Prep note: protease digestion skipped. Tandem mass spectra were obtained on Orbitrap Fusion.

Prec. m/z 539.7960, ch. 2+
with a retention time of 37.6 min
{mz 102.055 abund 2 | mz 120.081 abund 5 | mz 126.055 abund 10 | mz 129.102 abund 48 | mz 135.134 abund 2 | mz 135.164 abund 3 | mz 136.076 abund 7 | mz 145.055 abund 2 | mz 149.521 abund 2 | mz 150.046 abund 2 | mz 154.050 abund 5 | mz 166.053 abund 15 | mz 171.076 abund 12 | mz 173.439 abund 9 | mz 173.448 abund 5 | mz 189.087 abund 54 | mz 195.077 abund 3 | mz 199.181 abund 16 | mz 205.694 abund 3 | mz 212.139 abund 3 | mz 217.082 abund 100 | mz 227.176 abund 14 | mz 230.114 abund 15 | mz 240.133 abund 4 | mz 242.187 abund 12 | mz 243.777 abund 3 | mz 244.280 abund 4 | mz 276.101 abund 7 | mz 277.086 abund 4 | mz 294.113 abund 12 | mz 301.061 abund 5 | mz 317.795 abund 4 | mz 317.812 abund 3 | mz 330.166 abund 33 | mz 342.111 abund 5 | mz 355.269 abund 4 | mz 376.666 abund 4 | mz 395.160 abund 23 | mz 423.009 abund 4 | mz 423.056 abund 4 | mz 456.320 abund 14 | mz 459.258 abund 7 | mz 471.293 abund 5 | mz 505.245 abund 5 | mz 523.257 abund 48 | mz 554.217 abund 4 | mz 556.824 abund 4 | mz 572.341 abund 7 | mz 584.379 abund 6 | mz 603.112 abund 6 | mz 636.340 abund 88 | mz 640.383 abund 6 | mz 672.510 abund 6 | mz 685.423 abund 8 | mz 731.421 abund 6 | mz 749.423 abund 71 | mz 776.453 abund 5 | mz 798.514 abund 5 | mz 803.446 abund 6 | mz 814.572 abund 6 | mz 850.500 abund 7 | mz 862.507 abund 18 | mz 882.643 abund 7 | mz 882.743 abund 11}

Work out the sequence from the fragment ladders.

With a charge of 2+, the precursor at m/z 539.7960 amounts to 1077.577 Da as a neutral molecule.

y series, C-terminal end first, starting from the mass of water plus a proton (19.018):
y1 166.053: +147.035 = M(+15.99)
y2 294.113: +128.060 = Q
y3 395.160: +101.047 = T
y4 523.257: +128.097 = K
y5 636.340: +113.083 = L/I
y6 749.423: +113.083 = L/I
y7 862.507: +113.084 = L/I
Gap from the last y ion to MH+: 216.08 = a mass that would fit C + L/I, or D + T, or E + S

b ladder, starting at 1.007 for a proton, read from the N-terminus:
b2 217.082: +216.075 = a mass that would fit C + L/I, or D + T, or E + S
b3 330.166: +113.084 = L/I

That gives [216.075 Da]LLLKTQM(ox); these steps do not settle the rest. L stands for leucine or isoleucine, which have the same mass.

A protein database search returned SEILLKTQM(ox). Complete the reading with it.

216.075 = SE (calculated 216.075)
Total: 1077.574 Da calculated, 1077.577 Da from the precursor.

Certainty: firm
Matched peaks: y1 = 166.053 | y2 = 294.113 | y3 = 395.160 | y4 = 523.257 | y5 = 636.340 | y6 = 749.423 | y7 = 862.507 | b2 = 217.082 | b3 = 330.166 | y2-CH4SO = 230.114 | y2-H2O = 276.101 | y2-NH3 = 277.086 | y4-CH4SO = 459.258 | y4-H2O = 505.245 | y5-CH4SO = 572.341 | y6-CH4SO = 685.423 | y7-CH4SO = 798.514 | a2 = 189.087 | int. IL-CO = 199.181 | int. IL = 227.176 | int. LK = 242.187 | int. LLK = 355.269 | int. LLKT = 456.320 | int. LKTQ = 471.293 | immonium E = 102.055